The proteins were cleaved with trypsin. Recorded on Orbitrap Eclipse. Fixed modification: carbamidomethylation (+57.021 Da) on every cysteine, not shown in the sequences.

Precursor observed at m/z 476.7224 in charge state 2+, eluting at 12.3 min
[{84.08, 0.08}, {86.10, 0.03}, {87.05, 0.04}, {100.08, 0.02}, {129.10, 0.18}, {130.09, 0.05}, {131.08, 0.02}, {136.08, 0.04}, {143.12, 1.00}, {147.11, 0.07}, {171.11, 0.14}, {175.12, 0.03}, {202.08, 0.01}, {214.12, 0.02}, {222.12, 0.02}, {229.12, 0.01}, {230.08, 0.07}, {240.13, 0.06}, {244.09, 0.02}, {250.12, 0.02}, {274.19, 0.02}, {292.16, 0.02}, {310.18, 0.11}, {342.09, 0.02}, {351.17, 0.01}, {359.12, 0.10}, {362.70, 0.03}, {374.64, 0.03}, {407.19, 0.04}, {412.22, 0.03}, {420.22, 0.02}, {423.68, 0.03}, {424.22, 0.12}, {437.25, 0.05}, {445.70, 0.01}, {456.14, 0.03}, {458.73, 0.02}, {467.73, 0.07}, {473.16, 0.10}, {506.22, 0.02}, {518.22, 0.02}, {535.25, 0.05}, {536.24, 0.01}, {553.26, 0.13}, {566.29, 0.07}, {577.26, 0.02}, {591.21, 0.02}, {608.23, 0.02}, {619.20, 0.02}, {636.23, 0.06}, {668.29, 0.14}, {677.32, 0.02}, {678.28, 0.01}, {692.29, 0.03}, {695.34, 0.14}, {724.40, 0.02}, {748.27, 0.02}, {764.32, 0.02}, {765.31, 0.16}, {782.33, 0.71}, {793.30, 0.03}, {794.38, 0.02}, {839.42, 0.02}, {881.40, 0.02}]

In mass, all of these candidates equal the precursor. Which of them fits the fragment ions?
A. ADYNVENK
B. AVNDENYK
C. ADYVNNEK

Choose B, AVNDENYK. Counting the matched b and y ions gives 3 for A, 8 for B and 2 for C.

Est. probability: 0.99
Identified fragments: 143.12 (a2), 782.33 (y6), 129.10 (y1-H2O), 765.31 (y6-NH3), 171.11 (b2), 668.29 (y5), 553.26 (y4), 424.22 (y3), 310.18 (y2), 473.16 (internal NDEN), 359.12 (internal NDE), 84.08 (Imm-K-NH3), 147.11 (y1), 230.08 (internal ND), 535.25 (y4-H2O), 130.09 (y1-NH3), 407.19 (y3-NH3), 136.08 (Imm-Y), 87.05 (Imm-N), 881.40 (y7), 244.09 (internal EN), 764.32 (y6-H2O), 214.12 (internal VN), 292.16 (y2-H2O), 536.24 (y4-NH3), 202.08 (internal ND-CO)